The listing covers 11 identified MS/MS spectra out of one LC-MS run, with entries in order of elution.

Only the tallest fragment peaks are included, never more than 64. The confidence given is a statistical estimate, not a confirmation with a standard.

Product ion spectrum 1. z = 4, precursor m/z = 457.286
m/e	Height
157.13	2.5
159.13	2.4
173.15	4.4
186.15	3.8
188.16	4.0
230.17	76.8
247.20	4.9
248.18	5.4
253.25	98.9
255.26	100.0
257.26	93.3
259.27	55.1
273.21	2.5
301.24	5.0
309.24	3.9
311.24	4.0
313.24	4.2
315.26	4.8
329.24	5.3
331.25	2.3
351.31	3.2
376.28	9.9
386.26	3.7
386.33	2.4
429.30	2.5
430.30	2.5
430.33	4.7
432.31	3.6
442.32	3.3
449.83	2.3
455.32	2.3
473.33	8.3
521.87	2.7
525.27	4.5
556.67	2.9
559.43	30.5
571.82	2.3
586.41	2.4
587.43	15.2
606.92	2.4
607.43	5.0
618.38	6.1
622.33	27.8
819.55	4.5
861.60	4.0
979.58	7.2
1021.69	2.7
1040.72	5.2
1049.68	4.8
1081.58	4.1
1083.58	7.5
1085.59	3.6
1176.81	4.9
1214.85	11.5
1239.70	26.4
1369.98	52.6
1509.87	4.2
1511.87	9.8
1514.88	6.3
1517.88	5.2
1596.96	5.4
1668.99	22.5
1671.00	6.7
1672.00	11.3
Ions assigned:
y1: 376.28
y2: 525.27
y3: 622.33
y4: 979.58
y5^2+: 571.82
y6: 1239.70
b1: 587.43
a1: 559.43
a3: 819.55
whole tag: 230.17
Best candidate: [+229.1629]-K[+229.1629]PYK[+229.1629]PC[+45.9877]K[+229.1629]
ID confidence: 90%
Observed mass: 1825.115 Da

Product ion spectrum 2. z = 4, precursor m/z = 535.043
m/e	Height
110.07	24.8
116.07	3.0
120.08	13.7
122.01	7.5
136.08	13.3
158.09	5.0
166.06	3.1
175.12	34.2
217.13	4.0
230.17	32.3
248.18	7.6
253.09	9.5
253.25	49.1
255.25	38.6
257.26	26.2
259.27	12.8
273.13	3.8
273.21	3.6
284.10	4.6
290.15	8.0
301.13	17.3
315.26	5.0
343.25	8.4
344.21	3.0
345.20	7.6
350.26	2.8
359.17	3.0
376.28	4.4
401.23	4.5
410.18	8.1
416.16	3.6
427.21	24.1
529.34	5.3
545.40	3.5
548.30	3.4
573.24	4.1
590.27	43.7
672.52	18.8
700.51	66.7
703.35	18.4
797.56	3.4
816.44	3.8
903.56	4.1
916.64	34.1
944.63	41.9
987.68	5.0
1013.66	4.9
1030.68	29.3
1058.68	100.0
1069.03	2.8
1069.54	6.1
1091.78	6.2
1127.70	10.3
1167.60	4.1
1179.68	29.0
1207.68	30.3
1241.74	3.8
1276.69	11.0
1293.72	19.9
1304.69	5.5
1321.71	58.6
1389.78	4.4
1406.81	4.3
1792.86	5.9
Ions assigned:
y1: 175.12
y2: 290.15
y3: 427.21
y4: 590.27
y5: 703.35
y6: 816.44
b1: 343.25
b2: 700.51
b3: 797.56
b4: 944.63
b5: 1058.68
b6: 1207.68
b7: 1321.71
y1-17: 158.09
y3-17: 410.18
y4-17: 573.24
b7-17: 1304.69
a1: 315.26
a2: 672.52
a4: 916.64
a5: 1030.68
a6: 1179.68
a7: 1293.72
int. HD: 253.09
int. YH-28: 273.13
int. YH: 301.13
int. PFN: 359.17
int. YHD: 416.16
immonium H: 110.07
immonium F: 120.08
immonium Y: 136.08
whole tag: 230.17
Best candidate: [+229.1629]-LK[+229.1629]PFNC[+45.9877]NLLYHDR
ID confidence: 90%
Observed mass: 2136.143 Da

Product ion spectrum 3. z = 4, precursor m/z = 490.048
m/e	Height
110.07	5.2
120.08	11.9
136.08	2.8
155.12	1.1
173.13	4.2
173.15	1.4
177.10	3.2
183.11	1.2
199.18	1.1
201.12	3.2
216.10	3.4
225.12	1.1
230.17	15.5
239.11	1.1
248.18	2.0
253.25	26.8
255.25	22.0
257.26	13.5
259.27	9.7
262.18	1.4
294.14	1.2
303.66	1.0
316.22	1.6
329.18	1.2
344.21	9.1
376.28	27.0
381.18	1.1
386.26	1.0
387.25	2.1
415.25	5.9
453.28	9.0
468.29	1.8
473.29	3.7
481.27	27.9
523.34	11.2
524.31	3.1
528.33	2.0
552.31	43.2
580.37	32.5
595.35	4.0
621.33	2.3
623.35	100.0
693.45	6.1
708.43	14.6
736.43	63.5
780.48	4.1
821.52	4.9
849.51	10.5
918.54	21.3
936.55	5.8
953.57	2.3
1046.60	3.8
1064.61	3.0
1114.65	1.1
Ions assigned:
y1: 376.28
y2: 523.34
y2^2+: 262.18
y3: 580.37
y4: 693.45
y5: 780.48
b1: 344.21
b2: 481.27
b3: 552.31
b4: 623.35
b5: 736.43
b6: 849.51
b7: 936.55
b8: 1064.61
b4-17^2+: 303.66
b7-18: 918.54
b8-18: 1046.60
a1: 316.22
a2: 453.28
a3: 524.31
a4: 595.35
a5: 708.43
a6: 821.52
int. IS-28: 173.13
int. IS-18: 183.11
int. IS: 201.12
int. SQ: 216.10
int. ISQ: 329.18
immonium H: 110.07
immonium F: 120.08
whole tag: 230.17
Best candidate: (+229.16)-NHAALISQLSLGFK(+229.16)
ID confidence: 99%
Mods: a TMT 6/10/11-plex tag on the N-terminus and a TMT 6/10/11-plex tag on K14; Calculated mass: 1956.1562 Da; Share of listed intensity explained: 80%; Bond coverage: 13 of 13; Organism: Pisum sativum; Observed mass: 1956.163 Da

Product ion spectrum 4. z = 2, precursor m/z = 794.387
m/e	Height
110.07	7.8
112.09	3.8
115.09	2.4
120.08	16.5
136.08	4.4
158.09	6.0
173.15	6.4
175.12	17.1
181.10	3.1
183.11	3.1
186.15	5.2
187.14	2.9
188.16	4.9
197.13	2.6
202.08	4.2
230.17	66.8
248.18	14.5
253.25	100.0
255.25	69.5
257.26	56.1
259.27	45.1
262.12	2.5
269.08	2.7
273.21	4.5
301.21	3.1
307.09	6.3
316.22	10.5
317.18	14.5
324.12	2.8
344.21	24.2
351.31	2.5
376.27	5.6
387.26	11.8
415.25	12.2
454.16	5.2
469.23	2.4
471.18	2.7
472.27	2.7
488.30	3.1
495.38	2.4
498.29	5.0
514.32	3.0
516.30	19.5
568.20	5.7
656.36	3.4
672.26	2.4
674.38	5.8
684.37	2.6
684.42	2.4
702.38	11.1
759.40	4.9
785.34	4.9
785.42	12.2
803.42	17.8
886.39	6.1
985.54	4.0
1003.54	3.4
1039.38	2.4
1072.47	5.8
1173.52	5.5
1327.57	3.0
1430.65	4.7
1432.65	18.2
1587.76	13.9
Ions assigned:
y1: 175.12
y2: 324.12
y3: 471.18
y5: 672.26
y6: 785.34
y7: 886.39
y8: 1072.47
y9: 1173.52
b1: 344.21
b2: 415.25
b3: 516.30
b4: 702.38
b5: 803.42
b7: 1003.54
y1-17: 158.09
y2-17: 307.09
y3-17: 454.16
y4-17: 568.20
b3-18: 498.29
b4-18: 684.37
b5-18: 785.42
b7-18: 985.54
a1: 316.22
a2: 387.26
a3: 488.30
a4: 674.38
parent: 1587.76
immonium R-17: 112.09
immonium F: 120.08
whole tag: 230.17
Best candidate: [+229.1629]-NATWTLSNFC[+45.9877]R
ID confidence: 90%
Observed mass: 1586.759 Da

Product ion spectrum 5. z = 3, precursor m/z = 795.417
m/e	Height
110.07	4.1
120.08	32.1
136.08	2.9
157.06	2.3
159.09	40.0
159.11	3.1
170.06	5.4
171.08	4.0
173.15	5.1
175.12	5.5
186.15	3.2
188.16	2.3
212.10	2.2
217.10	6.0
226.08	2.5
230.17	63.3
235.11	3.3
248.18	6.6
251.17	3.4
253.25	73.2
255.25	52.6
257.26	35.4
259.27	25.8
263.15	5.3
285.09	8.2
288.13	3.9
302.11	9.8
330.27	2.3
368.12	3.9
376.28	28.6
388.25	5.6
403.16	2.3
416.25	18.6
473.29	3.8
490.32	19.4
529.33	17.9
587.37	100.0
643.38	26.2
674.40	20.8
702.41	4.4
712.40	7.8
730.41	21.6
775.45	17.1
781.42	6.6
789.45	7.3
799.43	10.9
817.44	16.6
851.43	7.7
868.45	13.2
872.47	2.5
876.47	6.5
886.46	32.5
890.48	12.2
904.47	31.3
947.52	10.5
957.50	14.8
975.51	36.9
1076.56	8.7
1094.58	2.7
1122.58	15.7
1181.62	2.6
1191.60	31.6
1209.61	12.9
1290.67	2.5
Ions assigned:
y1: 376.28
y2: 490.32
y3: 587.37
y4: 674.40
y5: 775.45
y6: 890.48
y7: 1076.56
b1: 416.25
b2: 529.33
b3: 643.38
b4: 730.41
b5: 817.44
b6: 904.47
b7: 975.51
b8: 1122.58
b9: 1209.61
y2-17: 473.29
y6-18: 872.47
b4-18: 712.40
b5-18: 799.43
b6-18: 886.46
b7-18: 957.50
b9-18: 1191.60
b10-18: 1290.67
a1: 388.25
a4: 702.41
a5: 789.45
a6: 876.47
a7: 947.52
a8: 1094.58
a9: 1181.62
int. PN: 212.10
int. FS-18: 217.10
int. FS: 235.11
int. WD: 302.11
int. WDT: 403.16
immonium F: 120.08
immonium W: 159.09
whole tag: 230.17
Best candidate: (+229.16)-WLNSSSAFSVWDTSPNK(+229.16)
ID confidence: 99%
Mods: a TMT 6/10/11-plex tag on the N-terminus and a TMT 6/10/11-plex tag on K17; Calculated mass: 2383.2214 Da; Share of listed intensity explained: 71%; Bond coverage: 16 of 16; Organism: Pisum sativum; Observed mass: 2383.229 Da

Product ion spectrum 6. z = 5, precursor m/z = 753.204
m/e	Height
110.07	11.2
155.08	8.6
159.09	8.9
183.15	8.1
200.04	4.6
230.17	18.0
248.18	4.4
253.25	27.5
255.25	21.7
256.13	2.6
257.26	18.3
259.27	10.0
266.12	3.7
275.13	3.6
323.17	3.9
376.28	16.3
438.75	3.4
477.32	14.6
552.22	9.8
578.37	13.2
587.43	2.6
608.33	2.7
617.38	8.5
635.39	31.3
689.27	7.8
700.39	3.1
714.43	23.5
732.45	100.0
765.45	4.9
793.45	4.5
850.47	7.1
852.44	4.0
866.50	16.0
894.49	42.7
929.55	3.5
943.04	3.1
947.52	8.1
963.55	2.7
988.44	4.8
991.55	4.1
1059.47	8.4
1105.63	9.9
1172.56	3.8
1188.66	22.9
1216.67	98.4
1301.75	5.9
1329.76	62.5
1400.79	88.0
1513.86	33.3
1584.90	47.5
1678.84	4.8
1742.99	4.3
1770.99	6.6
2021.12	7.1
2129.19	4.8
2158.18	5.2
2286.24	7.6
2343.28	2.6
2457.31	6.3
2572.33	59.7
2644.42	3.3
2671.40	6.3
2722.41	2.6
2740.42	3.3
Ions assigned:
y1: 376.28
y2: 477.32
y3: 578.37
y4: 635.39
y5: 732.45
b1: 587.43
b3: 793.45
b4: 894.49
b5: 991.55
b7: 1216.67
b9: 1400.79
b10: 1513.86
b11: 1584.90
b12: 1770.99
b14: 2021.12
b15: 2158.18
b16: 2286.24
b17: 2343.28
b18: 2457.31
b19: 2572.33
b20: 2671.40
y4-18: 617.38
y5-18: 714.43
b4-18^2+: 438.75
a3: 765.45
a4: 866.50
a5: 963.55
a7: 1188.66
a12: 1742.99
int. PG: 155.08
int. PGT: 256.13
int. HQ: 266.12
int. HH: 275.13
int. PPQ: 323.17
immonium H: 110.07
immonium W: 159.09
whole tag: 230.17
Best candidate: [+229.1629]-K[+229.1629]GC[+45.9877]TPPQLALAWLHHQGNDVC[+45.9877]PIPGTTK[+229.1629]
ID confidence: 90%
Organism: Pisum sativum; Observed mass: 3760.984 Da

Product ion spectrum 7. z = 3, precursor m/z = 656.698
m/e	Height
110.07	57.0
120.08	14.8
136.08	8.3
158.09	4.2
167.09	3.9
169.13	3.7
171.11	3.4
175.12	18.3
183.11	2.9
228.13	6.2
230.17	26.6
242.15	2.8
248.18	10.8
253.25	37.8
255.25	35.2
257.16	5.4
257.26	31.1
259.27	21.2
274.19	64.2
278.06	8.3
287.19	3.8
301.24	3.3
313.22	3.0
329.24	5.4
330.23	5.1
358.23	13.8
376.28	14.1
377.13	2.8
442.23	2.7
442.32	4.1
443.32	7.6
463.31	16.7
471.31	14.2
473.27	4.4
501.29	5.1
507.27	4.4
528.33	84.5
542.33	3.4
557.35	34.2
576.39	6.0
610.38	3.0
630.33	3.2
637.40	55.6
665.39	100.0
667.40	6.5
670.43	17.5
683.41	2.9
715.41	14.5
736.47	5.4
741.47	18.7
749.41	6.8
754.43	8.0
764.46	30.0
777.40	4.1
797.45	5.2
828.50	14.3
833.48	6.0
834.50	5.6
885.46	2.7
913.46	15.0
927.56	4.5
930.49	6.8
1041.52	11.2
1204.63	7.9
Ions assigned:
y1: 175.12
y2: 274.19
y7: 715.41
y8: 828.50
y9: 927.56
y11: 1204.63
b1: 287.19
b2: 358.23
b3: 471.31
b4: 528.33
b5: 665.39
b6: 764.46
b7: 913.46
b8: 1041.52
y1-17: 158.09
y2-17: 257.16
a2: 330.23
a3: 443.32
a5: 637.40
a6: 736.47
a7: 885.46
int. IG: 171.11
int. QV: 228.13
int. AIG: 242.15
int. C[+45.9877]Q: 278.06
int. VC[+45.9877]Q: 377.13
immonium H: 110.07
whole tag: 230.17
Best candidate: [+229.1629]-GAIGHVC[+45.9877]QVIGAVVDVR
ID confidence: 90%
Observed mass: 1967.072 Da
Likely interfering peptide: (+229.16)-VLDLAIPVNRPGQIQNQQSILSGFSK(+229.16) (5+), giving y1 376.28, b2 442.32, y2 463.31, b3 557.35, y3 610.38, y4 667.40, b4 670.43, b5 741.47, y5 754.43

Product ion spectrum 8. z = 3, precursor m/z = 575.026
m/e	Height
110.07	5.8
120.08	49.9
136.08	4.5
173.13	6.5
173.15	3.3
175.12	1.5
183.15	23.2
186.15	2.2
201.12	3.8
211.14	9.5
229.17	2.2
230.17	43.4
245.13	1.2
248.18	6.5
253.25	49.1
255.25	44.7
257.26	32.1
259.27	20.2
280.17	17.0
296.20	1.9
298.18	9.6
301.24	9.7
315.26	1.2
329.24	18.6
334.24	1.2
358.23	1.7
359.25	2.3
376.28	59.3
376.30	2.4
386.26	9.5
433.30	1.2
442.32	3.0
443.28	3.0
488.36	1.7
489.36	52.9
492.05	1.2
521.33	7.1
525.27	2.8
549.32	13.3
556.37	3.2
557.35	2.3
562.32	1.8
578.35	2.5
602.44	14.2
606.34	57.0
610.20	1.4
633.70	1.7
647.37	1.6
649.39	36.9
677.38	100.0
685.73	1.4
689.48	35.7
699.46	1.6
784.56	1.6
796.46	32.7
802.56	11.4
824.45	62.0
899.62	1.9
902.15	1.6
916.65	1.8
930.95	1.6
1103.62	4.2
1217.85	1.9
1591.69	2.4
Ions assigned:
y1: 376.28
y2: 489.36
y3: 602.44
y4: 689.48
y5: 802.56
y6: 899.62
b1: 329.24
b2: 386.26
b3: 549.32
b4: 606.34
b5: 677.38
b6: 824.45
y1-17: 359.25
y5-18: 784.56
b9-18: 1103.62
a1: 301.24
a3: 521.33
a4: 578.35
a5: 649.39
a6: 796.46
int. LS-28: 173.13
int. PL-28: 183.15
int. LS: 201.12
int. PL: 211.14
int. FP: 245.13
int. PLS-18: 280.17
int. PLS: 298.18
immonium F: 120.08
immonium Y: 136.08
whole tag: 230.17
Best candidate: (+229.16)-VGYGAFPLSLIK(+229.16)
ID confidence: 99%
Mods: a TMT 6/10/11-plex tag on the N-terminus and a TMT 6/10/11-plex tag on K12; Calculated mass: 1722.0486 Da; Share of listed intensity explained: 77%; Bond coverage: 11 of 11; Observed mass: 1722.056 Da

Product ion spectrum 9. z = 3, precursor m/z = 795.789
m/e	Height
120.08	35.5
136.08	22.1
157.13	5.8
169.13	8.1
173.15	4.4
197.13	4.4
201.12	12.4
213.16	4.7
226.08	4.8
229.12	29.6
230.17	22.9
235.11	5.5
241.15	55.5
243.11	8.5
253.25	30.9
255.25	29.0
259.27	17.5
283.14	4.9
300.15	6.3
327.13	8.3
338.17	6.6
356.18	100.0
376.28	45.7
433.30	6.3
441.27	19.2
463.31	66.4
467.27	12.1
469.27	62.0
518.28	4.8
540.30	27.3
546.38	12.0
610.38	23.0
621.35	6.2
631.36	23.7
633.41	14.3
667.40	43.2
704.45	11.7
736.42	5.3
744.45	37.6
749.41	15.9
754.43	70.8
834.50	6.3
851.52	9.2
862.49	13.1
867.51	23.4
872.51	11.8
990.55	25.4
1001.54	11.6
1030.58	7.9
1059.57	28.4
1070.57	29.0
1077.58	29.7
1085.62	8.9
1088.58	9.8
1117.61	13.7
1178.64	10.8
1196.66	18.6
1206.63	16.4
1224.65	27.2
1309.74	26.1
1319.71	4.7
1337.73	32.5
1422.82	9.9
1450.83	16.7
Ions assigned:
y1: 376.28
y3: 546.38
y4: 633.41
y5: 704.45
y6: 851.52
y8: 1085.62
b3: 518.28
b4: 631.36
b5: 744.45
b6: 872.51
b7: 1001.54
b8: 1088.58
y6-17: 834.50
b8-18: 1070.57
immonium F: 120.08
whole tag: 230.17
Best candidate: (+229.16)-SSNIIQESLVSFFASGLK(+229.16)
ID confidence: 99%
Mods: a TMT 6/10/11-plex tag on the N-terminus and a TMT 6/10/11-plex tag on K18; Calculated mass: 2384.3357 Da; Share of listed intensity explained: 22%; Bond coverage: 12 of 17; Organism: Pisum sativum; Observed mass: 2384.345 Da

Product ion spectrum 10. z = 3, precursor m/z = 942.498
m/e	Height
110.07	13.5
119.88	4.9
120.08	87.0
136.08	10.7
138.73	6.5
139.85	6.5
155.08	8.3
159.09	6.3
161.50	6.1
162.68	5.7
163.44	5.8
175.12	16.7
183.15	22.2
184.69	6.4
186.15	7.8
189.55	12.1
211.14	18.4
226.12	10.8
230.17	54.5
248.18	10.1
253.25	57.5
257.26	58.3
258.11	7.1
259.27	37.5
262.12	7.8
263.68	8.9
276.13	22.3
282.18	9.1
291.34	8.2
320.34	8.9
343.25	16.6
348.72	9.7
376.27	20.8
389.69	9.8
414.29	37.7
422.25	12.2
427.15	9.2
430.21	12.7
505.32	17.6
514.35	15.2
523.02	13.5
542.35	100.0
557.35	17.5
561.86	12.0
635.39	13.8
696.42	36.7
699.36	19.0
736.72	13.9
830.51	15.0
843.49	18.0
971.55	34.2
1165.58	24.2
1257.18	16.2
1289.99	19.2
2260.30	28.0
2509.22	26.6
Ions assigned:
y1: 175.12
y8: 830.51
y11: 1165.58
b1: 343.25
b2: 414.29
b3: 542.35
b5: 696.42
b6: 843.49
b7: 971.55
a3: 514.35
int. AGE: 258.11
int. PLA: 282.18
int. QPGF: 430.21
immonium F: 120.08
whole tag: 230.17
Best candidate: [+229.1629]-LAQPGFQFFNPLAGEC[+45.9877]LAGILSTR
ID confidence: 90%
Organism: Pisum sativum; Observed mass: 2824.472 Da

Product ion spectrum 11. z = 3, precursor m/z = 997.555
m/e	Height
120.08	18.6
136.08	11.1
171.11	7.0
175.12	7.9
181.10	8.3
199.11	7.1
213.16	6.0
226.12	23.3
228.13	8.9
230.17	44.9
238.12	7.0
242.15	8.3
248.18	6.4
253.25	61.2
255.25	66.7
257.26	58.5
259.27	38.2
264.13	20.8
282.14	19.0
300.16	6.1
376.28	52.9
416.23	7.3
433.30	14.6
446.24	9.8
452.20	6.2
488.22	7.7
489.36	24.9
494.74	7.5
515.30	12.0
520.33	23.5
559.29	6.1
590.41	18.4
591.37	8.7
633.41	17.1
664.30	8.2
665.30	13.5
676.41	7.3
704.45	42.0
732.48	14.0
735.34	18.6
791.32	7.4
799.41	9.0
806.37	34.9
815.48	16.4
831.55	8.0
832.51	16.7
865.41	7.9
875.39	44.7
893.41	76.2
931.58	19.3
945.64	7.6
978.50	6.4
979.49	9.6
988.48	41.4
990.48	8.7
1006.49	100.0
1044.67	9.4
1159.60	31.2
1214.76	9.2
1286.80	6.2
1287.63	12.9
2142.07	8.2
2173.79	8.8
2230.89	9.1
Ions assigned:
y1: 376.28
y2: 489.36
y3: 590.41
y4: 704.45
y5: 832.51
y6: 931.58
y7: 1044.67
y9: 1214.76
b2: 416.23
b3: 515.30
b4: 664.30
b5: 735.34
b6: 806.37
b7: 893.41
b8: 1006.49
y5-17: 815.48
b7-18: 875.39
b8-18: 988.48
b11-18: 1287.63
a7: 865.41
a8: 978.50
int. GL: 171.11
int. PT-18: 181.10
int. PT: 199.11
int. VI: 213.16
int. VQ: 228.13
int. IAG: 242.15
int. PTT-18: 282.14
int. PTT: 300.16
int. PTTMG: 488.22
whole tag: 230.17
Best candidate: [+229.1629]-EGVC[+45.9877]AASLPTTMGVIAGLLVQNTLK[+229.1629]
ID confidence: 90%
Organism: Pisum sativum; Observed mass: 2989.643 Da

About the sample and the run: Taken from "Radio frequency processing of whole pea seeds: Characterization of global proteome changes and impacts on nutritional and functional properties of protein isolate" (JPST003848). Species: Lathyrus oleraceus subsp. oleraceus. Sample conditions: material: seed protein isolate. The peptides come from proteins digested with trypsin. Run on Q Exactive.